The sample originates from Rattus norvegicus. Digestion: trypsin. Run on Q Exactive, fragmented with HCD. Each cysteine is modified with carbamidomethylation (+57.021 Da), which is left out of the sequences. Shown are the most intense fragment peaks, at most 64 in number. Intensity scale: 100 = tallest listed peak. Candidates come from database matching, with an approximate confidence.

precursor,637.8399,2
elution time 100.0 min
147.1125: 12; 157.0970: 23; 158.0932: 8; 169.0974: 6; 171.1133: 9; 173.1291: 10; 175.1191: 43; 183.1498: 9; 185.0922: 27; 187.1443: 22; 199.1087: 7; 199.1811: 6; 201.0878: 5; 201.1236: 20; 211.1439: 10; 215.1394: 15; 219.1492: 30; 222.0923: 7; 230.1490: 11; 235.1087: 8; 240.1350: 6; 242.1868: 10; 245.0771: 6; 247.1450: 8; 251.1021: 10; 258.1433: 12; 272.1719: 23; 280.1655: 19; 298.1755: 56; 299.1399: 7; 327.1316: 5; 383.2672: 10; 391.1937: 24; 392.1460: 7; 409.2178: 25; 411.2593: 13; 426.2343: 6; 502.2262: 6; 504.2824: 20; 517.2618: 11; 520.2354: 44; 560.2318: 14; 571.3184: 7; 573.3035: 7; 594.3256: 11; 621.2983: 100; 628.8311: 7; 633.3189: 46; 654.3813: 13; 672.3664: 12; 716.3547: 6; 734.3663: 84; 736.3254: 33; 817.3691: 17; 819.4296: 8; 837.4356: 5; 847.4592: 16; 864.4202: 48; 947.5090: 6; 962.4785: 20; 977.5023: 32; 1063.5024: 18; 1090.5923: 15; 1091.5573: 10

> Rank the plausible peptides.
SPLLKDPDSFR
Estimated probability: 0.99

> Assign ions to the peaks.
[(621.2983, "y5"), (298.1755, "b3"), (864.4202, "y7"), (175.1191, "y1"), (736.3254, "y6"), (977.5023, "y8"), (185.0922, "b2"), (409.2178, "y3"), (157.0970, "a2"), (280.1655, "b3-18"), (1090.5923, "y9"), (654.3813, "b6"), (411.2593, "b4"), (594.3256, "y10^2"), (211.1439, "int(PL)"), (383.2672, "a4"), (242.1868, "int(LK)"), (183.1498, "int(PL-28)"), (235.1087, "int(SF)"), (158.0932, "y1-17"), (628.8311, "precursor-18^2")]